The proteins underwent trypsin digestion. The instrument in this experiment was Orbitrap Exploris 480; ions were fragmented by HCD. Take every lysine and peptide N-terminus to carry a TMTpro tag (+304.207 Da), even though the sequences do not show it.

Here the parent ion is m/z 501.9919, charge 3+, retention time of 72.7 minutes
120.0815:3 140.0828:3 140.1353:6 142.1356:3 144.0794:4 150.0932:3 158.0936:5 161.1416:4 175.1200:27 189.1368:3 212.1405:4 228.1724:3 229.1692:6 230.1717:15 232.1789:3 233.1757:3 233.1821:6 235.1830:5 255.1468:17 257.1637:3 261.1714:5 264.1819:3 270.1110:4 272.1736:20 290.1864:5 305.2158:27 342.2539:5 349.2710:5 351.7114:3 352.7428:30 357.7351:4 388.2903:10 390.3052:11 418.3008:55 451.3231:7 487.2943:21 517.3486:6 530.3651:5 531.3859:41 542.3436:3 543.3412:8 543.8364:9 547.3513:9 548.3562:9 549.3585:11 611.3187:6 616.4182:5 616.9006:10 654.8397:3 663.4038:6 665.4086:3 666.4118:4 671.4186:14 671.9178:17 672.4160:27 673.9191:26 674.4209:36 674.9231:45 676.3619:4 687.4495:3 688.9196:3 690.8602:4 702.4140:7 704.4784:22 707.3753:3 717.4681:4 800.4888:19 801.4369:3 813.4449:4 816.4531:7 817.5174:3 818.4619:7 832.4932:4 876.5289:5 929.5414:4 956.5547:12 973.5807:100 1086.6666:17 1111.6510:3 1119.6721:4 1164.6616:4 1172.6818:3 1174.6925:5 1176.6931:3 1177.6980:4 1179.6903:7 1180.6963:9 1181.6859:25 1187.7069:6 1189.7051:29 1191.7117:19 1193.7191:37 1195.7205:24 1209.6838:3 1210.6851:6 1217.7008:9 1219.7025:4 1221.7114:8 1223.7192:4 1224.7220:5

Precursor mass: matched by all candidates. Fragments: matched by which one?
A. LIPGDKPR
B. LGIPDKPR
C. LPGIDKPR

A, namely LIPGDKPR.

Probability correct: 0.99
Identified fragments: {"175.1200": "y1", "272.1736": "y2", "704.4784": "y3", "352.7428": "y3²⁺", "876.5289": "y5", "973.5807": "y6", "487.2943": "y6²⁺", "1086.6666": "y7", "543.8364": "y7²⁺", "418.3008": "b1", "531.3859": "b2", "800.4888": "b5", "616.9006": "b6²⁺", "158.0936": "y1-NH3", "255.1468": "y2-NH3", "687.4495": "y3-NH3", "956.5547": "y6-NH3", "390.3052": "a1", "270.1110": "PGD internal", "702.4140": "PGDK internal", "305.2158": "intact tag"}